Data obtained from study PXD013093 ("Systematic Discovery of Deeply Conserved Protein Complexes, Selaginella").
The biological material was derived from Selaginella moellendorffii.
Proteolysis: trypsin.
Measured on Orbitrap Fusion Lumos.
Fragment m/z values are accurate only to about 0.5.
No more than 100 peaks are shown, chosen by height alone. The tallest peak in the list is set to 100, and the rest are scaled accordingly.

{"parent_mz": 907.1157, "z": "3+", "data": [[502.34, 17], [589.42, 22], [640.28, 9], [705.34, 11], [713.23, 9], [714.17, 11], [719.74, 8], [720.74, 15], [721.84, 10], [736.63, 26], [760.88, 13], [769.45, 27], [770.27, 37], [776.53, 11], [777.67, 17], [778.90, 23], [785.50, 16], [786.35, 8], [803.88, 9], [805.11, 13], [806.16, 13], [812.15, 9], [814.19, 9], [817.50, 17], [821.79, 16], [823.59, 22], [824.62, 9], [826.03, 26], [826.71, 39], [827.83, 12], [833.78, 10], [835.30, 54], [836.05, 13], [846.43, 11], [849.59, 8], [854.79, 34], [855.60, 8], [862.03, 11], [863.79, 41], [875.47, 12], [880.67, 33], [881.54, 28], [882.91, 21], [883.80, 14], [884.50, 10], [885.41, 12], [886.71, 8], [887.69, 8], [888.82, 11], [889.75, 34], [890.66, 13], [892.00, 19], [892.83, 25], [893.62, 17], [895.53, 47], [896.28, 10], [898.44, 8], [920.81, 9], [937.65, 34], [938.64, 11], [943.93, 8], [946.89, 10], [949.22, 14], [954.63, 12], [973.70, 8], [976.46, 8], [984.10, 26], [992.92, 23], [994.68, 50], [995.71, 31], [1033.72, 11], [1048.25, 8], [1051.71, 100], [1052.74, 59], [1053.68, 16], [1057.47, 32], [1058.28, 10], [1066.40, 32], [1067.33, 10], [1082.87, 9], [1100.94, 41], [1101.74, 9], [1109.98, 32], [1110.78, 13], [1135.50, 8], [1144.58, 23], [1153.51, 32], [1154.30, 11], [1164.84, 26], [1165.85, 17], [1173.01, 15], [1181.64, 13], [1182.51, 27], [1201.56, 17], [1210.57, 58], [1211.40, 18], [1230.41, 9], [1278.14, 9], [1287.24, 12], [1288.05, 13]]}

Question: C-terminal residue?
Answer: It is lysine (K).

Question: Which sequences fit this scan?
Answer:
1. NEHDSFAVTVLQTLLGGGGSFSSGGPGK - almost certain, 99%

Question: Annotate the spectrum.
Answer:
| m/z | ion |
|---|---|
| 736.63 | y8 |
| 823.59 | y9 |
| 824.62 | y9 iso1 |
| 835.30 | b15(2+) |
| 854.79 | b16-H2O(2+) |
| 863.79 | b16(2+) |
| 880.67 | y10 |
| 920.81 | b18(2+) |
| 937.65 | y11 |
| 938.64 | y11 iso1 |
| 949.22 | b19(2+) |
| 992.92 | b20(2+) |
| 994.68 | y12 |
| 995.71 | y12 iso1 |
| 1033.72 | y13-H2O |
| 1051.71 | y13 |
| 1052.74 | y13 iso1 |
| 1066.40 | b21(2+) |
| 1109.98 | b22(2+) |
| 1153.51 | b23(2+) |
| 1164.84 | y14 |
| 1165.85 | y14 iso1 |
| 1210.57 | b25(2+) |

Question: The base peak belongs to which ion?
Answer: The peak at m/z 1051.71 is y13: the last 13 residues (GGGGSFSSGGPGK), charge 1+.